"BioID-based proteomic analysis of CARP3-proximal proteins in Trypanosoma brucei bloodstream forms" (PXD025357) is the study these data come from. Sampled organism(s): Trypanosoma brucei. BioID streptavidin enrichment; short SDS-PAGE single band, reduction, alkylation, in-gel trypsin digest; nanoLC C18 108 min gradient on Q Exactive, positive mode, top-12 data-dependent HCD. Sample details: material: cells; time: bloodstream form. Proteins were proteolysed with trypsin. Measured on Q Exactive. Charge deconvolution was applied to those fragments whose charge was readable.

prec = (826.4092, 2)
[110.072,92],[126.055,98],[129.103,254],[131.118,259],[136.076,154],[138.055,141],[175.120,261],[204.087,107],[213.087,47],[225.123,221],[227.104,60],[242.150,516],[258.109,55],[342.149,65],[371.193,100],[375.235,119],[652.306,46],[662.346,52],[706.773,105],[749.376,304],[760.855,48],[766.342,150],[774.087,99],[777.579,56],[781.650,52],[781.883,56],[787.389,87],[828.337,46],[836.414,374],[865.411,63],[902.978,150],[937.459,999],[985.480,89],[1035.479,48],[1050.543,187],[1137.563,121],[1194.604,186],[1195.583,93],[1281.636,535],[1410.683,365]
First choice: LQESGSITSSSAESLR
Confidence in the match: firm, 99%
Could also be: none
Modifications: none | Elemental formula: C66H114N20O29 | Calculated monoisotopic mass: 1650.8061 Da | Precursor error: -1.3 ppm | Matched intensity: 65% | Bond coverage: 11 of 15 | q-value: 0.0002 | Species: Trypanosoma brucei | Observed mass: 1650.804 Da
Explained peaks: y1 (175.120) | y3 (375.235) | y6 (662.346) | y7 (749.376) | y8 (836.414) | y9 (937.459) | y10 (1050.543) | y11 (1137.563) | y12 (1194.604) | y13 (1281.636) | y14 (1410.683) | b2 (242.150) | b3 (371.193) | y15-H2O++ (760.855) | b2-NH3 (225.123) | int. QE (258.109)